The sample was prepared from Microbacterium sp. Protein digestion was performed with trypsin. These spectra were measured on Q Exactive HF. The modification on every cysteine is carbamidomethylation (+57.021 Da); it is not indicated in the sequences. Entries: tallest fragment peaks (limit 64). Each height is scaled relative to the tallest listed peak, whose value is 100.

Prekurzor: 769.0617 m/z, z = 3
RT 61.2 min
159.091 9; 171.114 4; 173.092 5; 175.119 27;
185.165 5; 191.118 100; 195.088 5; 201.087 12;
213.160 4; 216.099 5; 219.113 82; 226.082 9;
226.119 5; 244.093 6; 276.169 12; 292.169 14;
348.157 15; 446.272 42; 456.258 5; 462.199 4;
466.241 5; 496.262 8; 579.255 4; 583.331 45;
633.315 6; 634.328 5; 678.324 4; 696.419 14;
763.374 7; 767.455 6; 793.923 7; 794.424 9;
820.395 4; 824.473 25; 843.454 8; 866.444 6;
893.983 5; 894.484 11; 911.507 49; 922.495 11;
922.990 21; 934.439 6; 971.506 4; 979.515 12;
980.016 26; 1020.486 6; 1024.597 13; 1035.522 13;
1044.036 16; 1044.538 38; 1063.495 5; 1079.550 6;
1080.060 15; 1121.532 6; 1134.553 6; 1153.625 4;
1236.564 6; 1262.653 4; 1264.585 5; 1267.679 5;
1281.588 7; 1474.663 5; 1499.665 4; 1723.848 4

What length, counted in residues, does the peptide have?
21 residues long.

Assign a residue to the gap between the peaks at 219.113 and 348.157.
They sit 129.044 apart, and that matches glutamate (E) (residue mass 129.043).

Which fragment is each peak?
173.092,int AE-CO
175.119,y1+
191.118,a2+
195.088,int HG
201.087,int AE
216.099,int SGA
219.113,b2+
226.082,int EN-H2O
244.093,int EN
276.169,y2+
292.169,y5++
348.157,b3+
446.272,y4+
456.258,y9++
462.199,b4+
583.331,y5+
696.419,y6+
767.455,y7+
793.923,y14++
794.424,y14++ M+1
824.473,y8+
843.454,y15++
893.983,y16++
894.484,y9-NH3+
911.507,y9+
922.495,y17++
922.990,y17++ M+1
979.515,y18++
980.016,y18++ M+1
1020.486,b9-H2O+
1024.597,y10+
1035.522,y19-NH3++
1044.036,y19++
1044.538,y19++ M+1
1079.550,y20++
1080.060,y20++ M+1
1153.625,y11+
1267.679,y12+
1281.588,b11+

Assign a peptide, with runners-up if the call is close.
{"FAENGTVYRNELSGALHGLTR": "99%"}
Likely also present: LGVTTVYVTHDQTEALTMGDR/3 at m/z 769.71, with b2+ 171.114, y5+ 579.255, y7+ 763.374, y10+ 1121.532, y13+ 1474.663